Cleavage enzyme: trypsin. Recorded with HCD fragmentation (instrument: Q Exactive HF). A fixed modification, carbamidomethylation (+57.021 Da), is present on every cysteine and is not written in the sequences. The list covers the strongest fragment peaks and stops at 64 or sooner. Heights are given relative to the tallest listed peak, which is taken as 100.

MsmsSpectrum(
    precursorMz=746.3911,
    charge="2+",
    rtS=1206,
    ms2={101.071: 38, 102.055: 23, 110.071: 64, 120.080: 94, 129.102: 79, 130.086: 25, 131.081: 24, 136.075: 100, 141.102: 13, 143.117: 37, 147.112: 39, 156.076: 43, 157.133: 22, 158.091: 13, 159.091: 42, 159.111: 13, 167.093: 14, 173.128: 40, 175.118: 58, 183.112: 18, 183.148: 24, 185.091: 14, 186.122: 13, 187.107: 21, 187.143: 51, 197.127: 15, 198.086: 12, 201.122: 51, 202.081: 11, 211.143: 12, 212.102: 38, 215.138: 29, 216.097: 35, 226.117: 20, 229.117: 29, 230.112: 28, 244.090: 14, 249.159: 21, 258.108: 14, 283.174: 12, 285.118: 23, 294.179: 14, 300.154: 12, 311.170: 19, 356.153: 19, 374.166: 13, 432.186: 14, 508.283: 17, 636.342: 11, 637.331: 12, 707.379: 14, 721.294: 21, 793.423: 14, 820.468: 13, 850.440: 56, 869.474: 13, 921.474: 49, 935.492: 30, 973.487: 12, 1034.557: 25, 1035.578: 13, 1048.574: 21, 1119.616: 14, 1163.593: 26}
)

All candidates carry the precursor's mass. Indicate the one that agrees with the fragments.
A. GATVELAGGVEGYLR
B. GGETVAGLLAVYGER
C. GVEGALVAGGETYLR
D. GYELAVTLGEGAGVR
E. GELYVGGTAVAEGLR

Candidate A: GATVELAGGVEGYLR. Totals of matched b and y ions: 9 for A, 4 for B, 1 for C, 2 for D and 2 for E.

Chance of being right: 99%
Peak assignments: [(101.071, "a2"), (102.055, "imm E"), (136.075, "imm Y"), (158.091, "y1-NH3"), (175.118, "y1"), (212.102, "b3-H2O"), (230.112, "b3"), (311.170, "b4-H2O"), (508.283, "y4"), (637.331, "y5"), (793.423, "y7"), (850.440, "y8"), (921.474, "y9"), (1034.557, "y10"), (1163.593, "y11")]